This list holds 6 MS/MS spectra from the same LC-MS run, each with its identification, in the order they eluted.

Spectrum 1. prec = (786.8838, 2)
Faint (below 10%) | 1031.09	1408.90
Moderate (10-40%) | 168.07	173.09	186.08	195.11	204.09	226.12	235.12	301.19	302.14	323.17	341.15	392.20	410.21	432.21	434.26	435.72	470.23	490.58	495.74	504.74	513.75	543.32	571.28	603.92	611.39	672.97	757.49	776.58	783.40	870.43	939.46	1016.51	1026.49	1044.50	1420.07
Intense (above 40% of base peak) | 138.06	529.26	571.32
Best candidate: (tmtpro)-EHPDSSSPPQST 99%
Fragment ions: int(PP) = 195.11, int(PQ) = 226.12, int(HP) = 235.12, int(PPQ) = 323.17, int(SPPQ) = 410.21, y_4 = 432.21, b_1 = 434.26, b_6-H2O++ = 470.23, b_7-H2O++ = 513.75, y_5 = 529.26, a_2 = 543.32, b_8++ = 571.28, b_2 = 571.32, b_4 = 783.40, b_5 = 870.43, b_6-H2O = 939.46, a_7 = 1016.51, b_7-H2O = 1026.49, b_7 = 1044.50

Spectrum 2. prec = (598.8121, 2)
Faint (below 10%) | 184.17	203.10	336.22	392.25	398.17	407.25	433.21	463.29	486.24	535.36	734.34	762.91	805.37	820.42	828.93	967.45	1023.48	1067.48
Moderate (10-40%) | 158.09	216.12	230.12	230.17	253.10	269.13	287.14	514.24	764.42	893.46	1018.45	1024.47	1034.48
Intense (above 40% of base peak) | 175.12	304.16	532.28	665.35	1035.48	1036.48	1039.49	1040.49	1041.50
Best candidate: (tmtpro)-SASDVEER 99%
Fragment ions: y_1-NH3 = 158.09, y_1 = 175.12, y_2-NH3 = 287.14, y_2 = 304.16, b_1 = 392.25, y_3 = 433.21, b_2 = 463.29, y_4 = 532.28, b_4 = 665.35, y_6 = 734.34, b_5 = 764.42, y_7 = 805.37, b_6 = 893.46

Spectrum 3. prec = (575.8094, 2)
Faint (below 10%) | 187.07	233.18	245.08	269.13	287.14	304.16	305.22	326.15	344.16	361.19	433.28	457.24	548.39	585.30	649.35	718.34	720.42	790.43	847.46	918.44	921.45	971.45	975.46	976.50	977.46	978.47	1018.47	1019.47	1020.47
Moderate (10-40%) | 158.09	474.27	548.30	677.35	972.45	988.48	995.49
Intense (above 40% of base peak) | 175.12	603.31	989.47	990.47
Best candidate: (tmtpro)-QDELGER 99%
Fragment ions: y_1-NH3 = 158.09, y_1 = 175.12, int(GE) = 187.07, int(DE) = 245.08, y_2-NH3 = 287.14, y_2 = 304.16, tag ion = 305.22, y_3-NH3 = 344.16, y_3 = 361.19, b_1 = 433.28, y_4-NH3 = 457.24, y_4 = 474.27, b_2 = 548.30, y_5-H2O = 585.30, y_5 = 603.31, a_3 = 649.35, b_3 = 677.35, y_6 = 718.34, b_4 = 790.43, b_5 = 847.46, b_6 = 976.50

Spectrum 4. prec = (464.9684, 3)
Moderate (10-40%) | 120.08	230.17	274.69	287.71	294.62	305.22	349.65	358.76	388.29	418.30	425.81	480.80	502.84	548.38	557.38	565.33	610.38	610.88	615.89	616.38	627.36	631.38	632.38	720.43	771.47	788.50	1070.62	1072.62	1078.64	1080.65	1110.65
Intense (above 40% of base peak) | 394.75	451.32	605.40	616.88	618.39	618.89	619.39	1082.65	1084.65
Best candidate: (tmtpro)-IRVDGPK(tmtpro) 99%
Fragment ions: y_2++ = 274.69, b_2++ = 287.71, tag ion = 305.22, b_4++ = 394.75, b_1 = 418.30, y_1 = 451.32, y_2 = 548.38, b_2-NH3 = 557.38, y_3 = 605.40, y_4 = 720.43, b_4-NH3 = 771.47, b_4 = 788.50

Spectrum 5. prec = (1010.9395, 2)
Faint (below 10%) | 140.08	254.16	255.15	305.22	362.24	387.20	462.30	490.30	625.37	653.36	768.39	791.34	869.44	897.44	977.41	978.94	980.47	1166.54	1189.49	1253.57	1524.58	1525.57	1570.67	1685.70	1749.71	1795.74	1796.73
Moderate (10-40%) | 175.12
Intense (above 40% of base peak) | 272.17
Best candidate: (tmtpro)-GQYDEM(ox)GESMADDPR 99%
Fragment ions: y_1 = 175.12, y_2-H2O = 254.16, y_2-NH3 = 255.15, y_2 = 272.17, tag ion = 305.22, b_1 = 362.24, y_3 = 387.20, a_2 = 462.30, b_2 = 490.30, a_3 = 625.37, b_3 = 653.36, b_4 = 768.39, y_7 = 791.34, a_5 = 869.44, b_5 = 897.44, y_9 = 977.41, parent-CH4SO++ = 978.94, b_6-CH4SO = 980.47, b_8-CH4SO = 1166.54, y_11-CH4SO = 1189.49, b_9-CH4SO = 1253.57, b_12-CH4SO = 1570.67, b_13-CH4SO = 1685.70, b_13 = 1749.71

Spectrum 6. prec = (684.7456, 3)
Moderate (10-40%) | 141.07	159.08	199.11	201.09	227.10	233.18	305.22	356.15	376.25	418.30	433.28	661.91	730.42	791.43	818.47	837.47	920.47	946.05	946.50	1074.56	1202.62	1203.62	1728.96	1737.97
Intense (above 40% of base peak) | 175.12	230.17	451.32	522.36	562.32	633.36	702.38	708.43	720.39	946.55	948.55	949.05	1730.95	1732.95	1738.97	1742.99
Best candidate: (tmtpro)-LK(tmtpro)QQSELQSQVR 90%
Fragment ions: y_1 = 175.12, tag ion = 305.22, b_1 = 418.30, b_6++ = 661.91, y_6 = 730.42, y_8 = 946.50, y_9 = 1074.56, y_10 = 1202.62, y_10 isotope = 1203.62

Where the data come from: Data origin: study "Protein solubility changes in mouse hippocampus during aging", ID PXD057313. Source species: Mus musculus. Sample conditions: run type: fraction series; material: hippocampus; fraction: 7. Proteolysis: trypsin. Precursors were fragmented using HCD; instrument: Orbitrap Exploris 480.